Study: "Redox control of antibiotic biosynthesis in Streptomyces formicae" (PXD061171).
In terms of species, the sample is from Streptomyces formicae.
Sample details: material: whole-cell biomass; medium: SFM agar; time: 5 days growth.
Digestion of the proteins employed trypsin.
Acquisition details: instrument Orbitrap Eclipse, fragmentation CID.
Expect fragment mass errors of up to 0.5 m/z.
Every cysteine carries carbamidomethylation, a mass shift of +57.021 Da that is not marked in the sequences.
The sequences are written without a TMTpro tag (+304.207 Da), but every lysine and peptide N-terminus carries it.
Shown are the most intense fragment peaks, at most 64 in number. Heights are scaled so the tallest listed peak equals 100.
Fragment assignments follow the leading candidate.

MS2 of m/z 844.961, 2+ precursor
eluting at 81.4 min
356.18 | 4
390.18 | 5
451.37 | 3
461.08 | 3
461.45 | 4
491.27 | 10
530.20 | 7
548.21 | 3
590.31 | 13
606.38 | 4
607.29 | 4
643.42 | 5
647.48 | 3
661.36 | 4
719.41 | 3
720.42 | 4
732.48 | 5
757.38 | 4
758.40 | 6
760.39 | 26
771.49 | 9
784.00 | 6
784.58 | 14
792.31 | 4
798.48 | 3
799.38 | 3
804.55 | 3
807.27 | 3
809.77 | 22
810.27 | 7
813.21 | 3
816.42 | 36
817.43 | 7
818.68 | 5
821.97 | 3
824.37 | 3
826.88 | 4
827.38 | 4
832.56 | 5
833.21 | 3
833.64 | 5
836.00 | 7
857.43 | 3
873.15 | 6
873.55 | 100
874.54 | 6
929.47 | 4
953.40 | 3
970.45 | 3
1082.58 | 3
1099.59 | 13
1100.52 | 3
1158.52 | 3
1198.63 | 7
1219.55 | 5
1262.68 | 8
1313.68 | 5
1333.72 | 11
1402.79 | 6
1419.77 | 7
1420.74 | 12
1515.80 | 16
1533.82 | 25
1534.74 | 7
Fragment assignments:
y(3) +SLH	356.18
y(6) +EYA	719.41
y(7) +P	816.42
y(8) +I	929.47
y(11) +VGL	1198.63
y(12) +D	1313.68
b(2) +AD	491.27
b(4) +VG	647.48
b(5) +L	760.39
b(6) +I	873.55
b(7) +P	970.45
b(9) +EY	1262.68
b(10) +A	1333.72
b(11) +S	1420.74
b(12) +L	1533.82
b(11)-H2O	1402.79
b(12)-H2O	1515.80
a(5)	732.48
y(5) or b(3)	590.31
y(10) or b(8)	1099.59
precursor-H2O(2+)	836.00
y(7) isotope	817.43
b(6) isotope	874.54
b(12) isotope	1534.74
Best hit: ADVGLIPEYASLH [0.99]
Modified residues: only the fixed ones; Chemical formula: C71[13C]7H122N16[15N]2O23; Theoretical neutral mass: 1687.9106 Da; Matched intensity: 63%; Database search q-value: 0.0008; Measured neutral mass: 1687.907 Da; Termini: one end was not made by the enzyme